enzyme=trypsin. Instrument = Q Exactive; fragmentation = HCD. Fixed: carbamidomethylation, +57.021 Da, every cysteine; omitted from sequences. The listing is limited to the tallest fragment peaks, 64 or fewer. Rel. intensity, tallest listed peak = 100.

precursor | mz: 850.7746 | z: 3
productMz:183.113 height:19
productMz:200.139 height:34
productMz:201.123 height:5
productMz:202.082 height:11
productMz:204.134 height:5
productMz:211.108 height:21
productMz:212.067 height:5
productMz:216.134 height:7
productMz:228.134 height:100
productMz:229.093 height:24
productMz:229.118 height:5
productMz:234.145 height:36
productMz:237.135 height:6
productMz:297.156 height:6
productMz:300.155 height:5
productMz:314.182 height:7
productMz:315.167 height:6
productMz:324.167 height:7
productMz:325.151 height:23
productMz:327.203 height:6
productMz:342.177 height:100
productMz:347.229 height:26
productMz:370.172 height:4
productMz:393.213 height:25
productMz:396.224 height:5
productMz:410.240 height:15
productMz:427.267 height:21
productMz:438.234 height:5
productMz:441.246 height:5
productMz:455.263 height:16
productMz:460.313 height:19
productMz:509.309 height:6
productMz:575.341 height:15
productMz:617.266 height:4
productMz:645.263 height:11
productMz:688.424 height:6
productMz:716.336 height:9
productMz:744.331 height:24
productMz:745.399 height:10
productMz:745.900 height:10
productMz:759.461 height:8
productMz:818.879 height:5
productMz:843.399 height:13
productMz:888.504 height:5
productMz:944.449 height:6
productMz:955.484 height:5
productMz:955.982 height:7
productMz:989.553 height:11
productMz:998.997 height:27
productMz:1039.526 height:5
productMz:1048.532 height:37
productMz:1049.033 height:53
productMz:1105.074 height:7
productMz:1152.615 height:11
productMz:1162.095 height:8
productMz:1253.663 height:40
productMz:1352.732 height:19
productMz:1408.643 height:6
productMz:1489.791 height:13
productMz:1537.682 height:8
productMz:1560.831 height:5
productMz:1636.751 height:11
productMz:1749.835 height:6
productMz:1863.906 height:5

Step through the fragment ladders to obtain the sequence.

The precursor m/z of 850.7746 at charge 3+ translates to a neutral mass of 2549.302 Da.

y-ion series, C-terminus onward, starting at 19.018 (water plus a proton):
y2 234.145: +215.127 = possibly K + S (order not shown)
y3 347.229: +113.084 = L/I
y4 460.313: +113.084 = L/I
y5 575.341: +115.028 = D
y6 688.424: +113.083 = L/I
y7 759.461: +71.037 = A
y8 888.504: +129.043 = E
y9 989.553: +101.049 = T
y10 1152.615: +163.062 = Y
y11 1253.663: +101.048 = T
y12 1352.732: +99.069 = V
y13 1489.791: +137.059 = H
y14 1560.831: +71.040 = A
Remaining mass between the last y ion and MH+: 989.48 = an open gap

In the b series, reading runs from the N-terminus and begins at a proton (1.007):
b2 228.134: +227.127 = possibly A + R, or L/I + N, or Q + V (order not shown)
b3 342.177: +114.043 = N
b4 455.263: +113.086 = L/I

Across the two ladders, b 455.263 to the complement of y 1560.831: 535.22 = an open gap

Sequence with mass gaps: [227.127]NL[535.22]AHVTYTEALDLL[215.127]. Each L may be isoleucine.

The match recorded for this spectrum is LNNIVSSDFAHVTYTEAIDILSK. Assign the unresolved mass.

LN weighs 227.127, for the gap of 227.127.
VSSDF weighs 535.228, for the gap of 535.22.
SK weighs 215.127, for the gap of 215.127.
The peptide's calculated mass is 2549.301 Da.

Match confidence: 99%
Ion assignments:
  234.145 y2
  347.229 y3
  460.313 y4
  575.341 y5
  688.424 y6
  759.461 y7
  888.504 y8
  989.553 y9
  1152.615 y10
  1253.663 y11
  1352.732 y12
  1489.791 y13
  745.399 y13²⁺
  1560.831 y14
  955.484 y17²⁺
  998.997 y18²⁺
  1048.532 y19²⁺
  1105.074 y20²⁺
  1162.095 y21²⁺
  228.134 b2
  342.177 b3
  455.263 b4
  216.134 y2-H2O
  1039.526 y19-H2O²⁺
  211.108 b2-NH3
  324.167 b3-H2O
  325.151 b3-NH3
  438.234 b4-NH3
  200.139 a2
  314.182 a3
  427.267 a4
  183.113 internal VT-H2O
  201.123 internal VT
  229.093 internal NN
  229.118 internal ID
  237.135 internal HV
  300.155 internal AID
  327.203 internal NIV
  441.246 internal NNIV
  745.900 y13²⁺ iso1
  955.982 y17²⁺ iso1
  1049.033 y19²⁺ iso1